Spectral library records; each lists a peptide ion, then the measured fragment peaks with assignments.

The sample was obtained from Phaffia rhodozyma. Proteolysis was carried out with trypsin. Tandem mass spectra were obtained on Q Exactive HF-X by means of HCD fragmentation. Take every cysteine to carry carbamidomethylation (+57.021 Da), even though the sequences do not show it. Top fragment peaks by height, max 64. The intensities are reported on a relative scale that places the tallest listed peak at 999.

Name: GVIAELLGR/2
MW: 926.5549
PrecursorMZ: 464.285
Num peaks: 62
112.087 11 imm. R-NH3
120.081 26
129.102 388 a2
140.143 21
147.113 11
149.045 23
157.097 184 b2
157.134 116 internal IA-CO
158.092 25 y1-NH3
167.055 63
169.052 24
173.092 10 internal AE-CO
175.119 85 y1
181.097 24
184.073 33
185.128 144 internal IA
185.165 11
201.087 35 internal AE
209.092 20
215.114 27 y2-NH3
223.064 25
225.043 17
225.160 53
228.135 18
232.140 139 y2
243.133 17 internal EL
270.181 191 b3
313.222 13 a4
314.171 100 internal IAE
328.198 39 y3-NH3
329.182 10
341.018 11
341.218 21 b4
343.015 70
344.995 11
345.224 145 y3
357.176 14
359.028 157
361.026 801
371.191 12
385.255 14
386.238 15 y7++
427.255 33 internal IAEL
429.088 19
431.086 412
441.280 12 y4-NH3
442.264 14 a5
447.118 38
449.097 12
455.278 13 prec-H2O++
458.308 280 y4
470.260 13 b5
513.351 16
569.340 45 y5-H2O
582.846 55
587.351 547 y5
622.365 11
640.377 15 y6-H2O
641.360 13 y6-NH3
658.388 999 y6
701.325 20
771.472 385 y7
Chance of being right: 99%